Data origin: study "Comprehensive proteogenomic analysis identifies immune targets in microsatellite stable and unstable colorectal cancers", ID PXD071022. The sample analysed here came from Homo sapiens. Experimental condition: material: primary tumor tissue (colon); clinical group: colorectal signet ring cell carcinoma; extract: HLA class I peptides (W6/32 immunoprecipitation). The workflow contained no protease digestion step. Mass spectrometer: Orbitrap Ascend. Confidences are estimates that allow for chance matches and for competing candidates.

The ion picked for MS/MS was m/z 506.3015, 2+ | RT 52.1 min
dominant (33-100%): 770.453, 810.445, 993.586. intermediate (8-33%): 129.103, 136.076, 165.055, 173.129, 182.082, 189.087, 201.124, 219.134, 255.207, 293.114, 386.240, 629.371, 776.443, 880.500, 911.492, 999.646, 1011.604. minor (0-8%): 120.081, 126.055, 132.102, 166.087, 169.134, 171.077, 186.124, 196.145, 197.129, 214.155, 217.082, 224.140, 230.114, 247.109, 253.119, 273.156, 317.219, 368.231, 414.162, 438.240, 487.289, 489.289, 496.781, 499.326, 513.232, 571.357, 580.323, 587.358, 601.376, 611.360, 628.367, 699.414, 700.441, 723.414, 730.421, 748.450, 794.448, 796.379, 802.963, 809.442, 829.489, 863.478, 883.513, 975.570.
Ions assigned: y1 at 132.102, y2-H2O at 201.124, a2 at 214.155, y2 at 219.134, b2-H2O at 224.140, y5 at 571.357, b5-NH3 at 580.323, y6 at 699.414, y7 at 770.453, b7-NH3 at 776.443, b8-NH3 at 863.478, b8 at 880.500
Best hit: QLAQRPVSL
Estimated probability: 99%
Modified residues: none | Precursor error: +1.2 ppm | Matched intensity: 21% | Neutral mass: 1010.588 Da | Order not fixed by the main ion series: Q1-L2, R5-V7